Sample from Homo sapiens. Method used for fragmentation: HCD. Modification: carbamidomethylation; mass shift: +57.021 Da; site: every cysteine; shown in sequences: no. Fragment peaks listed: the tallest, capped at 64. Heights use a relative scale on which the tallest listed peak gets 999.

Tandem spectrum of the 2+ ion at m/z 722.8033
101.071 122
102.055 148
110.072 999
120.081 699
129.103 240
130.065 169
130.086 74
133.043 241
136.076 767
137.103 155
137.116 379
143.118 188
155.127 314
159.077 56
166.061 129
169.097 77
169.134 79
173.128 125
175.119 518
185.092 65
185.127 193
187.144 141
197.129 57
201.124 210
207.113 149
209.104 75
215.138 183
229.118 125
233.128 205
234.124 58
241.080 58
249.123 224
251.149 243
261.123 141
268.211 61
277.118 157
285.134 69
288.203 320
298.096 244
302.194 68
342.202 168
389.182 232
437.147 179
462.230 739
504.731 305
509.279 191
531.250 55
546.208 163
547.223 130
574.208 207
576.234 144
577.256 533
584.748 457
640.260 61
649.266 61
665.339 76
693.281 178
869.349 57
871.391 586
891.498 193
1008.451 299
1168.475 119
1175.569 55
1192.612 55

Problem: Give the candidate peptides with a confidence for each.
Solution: {"FECHFFN(+0.98)GTER": "99%"}

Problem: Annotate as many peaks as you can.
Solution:
110.07  H immonium
462.23  y4
120.08  F immonium
871.39  y7
577.26  y5
175.12  y1
584.75  y9++
504.73  y8++
1008.45  y8
298.10  int. CH
133.04  C(cam) immonium
249.12  a2
574.21  b4
437.15  b3
546.21  a4
277.12  b2
102.06  E immonium
576.23  y9-NH3++
1168.48  y9
285.13  int. HF
649.27  y10++
640.26  y10-H2O++
159.08  int. GT

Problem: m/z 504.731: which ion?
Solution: m/z 504.731, ion y8++, the last 8 residues (HFFNGTER), charge 2+.

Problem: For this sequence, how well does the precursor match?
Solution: Taking 722.8012 as the calculated m/z, the error equals +3.0 ppm.

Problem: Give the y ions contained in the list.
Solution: y1, y4, y5, y7, y8, y9 and y10.

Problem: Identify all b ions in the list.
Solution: b2, b3 and b4.